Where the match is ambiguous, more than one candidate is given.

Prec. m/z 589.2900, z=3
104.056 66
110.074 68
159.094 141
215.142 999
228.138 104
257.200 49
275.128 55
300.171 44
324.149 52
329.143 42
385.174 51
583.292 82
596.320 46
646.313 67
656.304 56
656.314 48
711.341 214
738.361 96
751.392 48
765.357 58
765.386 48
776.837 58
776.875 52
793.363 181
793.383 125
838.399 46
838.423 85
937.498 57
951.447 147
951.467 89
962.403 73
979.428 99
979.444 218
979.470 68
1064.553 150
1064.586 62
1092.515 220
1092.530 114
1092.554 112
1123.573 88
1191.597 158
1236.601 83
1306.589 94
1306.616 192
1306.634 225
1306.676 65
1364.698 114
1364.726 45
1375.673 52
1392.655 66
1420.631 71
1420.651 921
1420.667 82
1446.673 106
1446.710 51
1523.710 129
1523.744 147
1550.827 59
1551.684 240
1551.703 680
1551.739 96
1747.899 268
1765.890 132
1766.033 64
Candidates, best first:
#1 LNYQHHWIVDNMPV - very high, 99%
PTMs: none
Molecular formula: C81H116N22O21S
Theoretical neutral mass: 1764.8406 Da
Mass error: +4.3 ppm
Explained intensity: 39%
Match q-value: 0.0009
Species: Homo sapiens
Order not fixed by the main ion series: L1-N2, Q4-H5, P13-V14
Assigned peaks: 110.074 -> imm(H), 159.094 -> imm(W), 215.142 -> y2, 228.138 -> b2, 329.143 -> internal-VDN, 583.292 -> parent-H2O^3+, 656.304 -> y6-H2O, 656.314 -> b5, 793.383 -> b6, 979.444 -> b7, 1092.530 -> b8, 1191.597 -> b9, 1306.634 -> b10, 1375.673 -> y11, 1420.667 -> b11, 1523.710 -> a12, 1551.703 -> b12

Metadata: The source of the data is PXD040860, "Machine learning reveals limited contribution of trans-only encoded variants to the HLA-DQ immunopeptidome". Biological source: Homo sapiens. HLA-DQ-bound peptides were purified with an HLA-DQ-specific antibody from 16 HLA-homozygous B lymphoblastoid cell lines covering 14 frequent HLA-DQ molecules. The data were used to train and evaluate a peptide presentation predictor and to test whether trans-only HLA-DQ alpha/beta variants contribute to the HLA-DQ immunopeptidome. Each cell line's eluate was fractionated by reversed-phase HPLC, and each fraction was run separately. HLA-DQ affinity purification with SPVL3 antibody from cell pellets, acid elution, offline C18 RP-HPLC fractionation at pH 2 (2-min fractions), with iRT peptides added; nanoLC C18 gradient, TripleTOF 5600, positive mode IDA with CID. The sample: run type: fraction series; strain: IHW09084; material: HLA-homozygous B lymphoblastoid cells; medium: RPMI with 15% fetal bovine serum and sodium pyruvate; extract: HLA-DQ-bound peptides (SPVL3 antibody affinity eluate); fraction: RP-HPLC fraction 23. Data were acquired on peptides that had not been treated with a protease. Data were collected on TripleTOF 5600.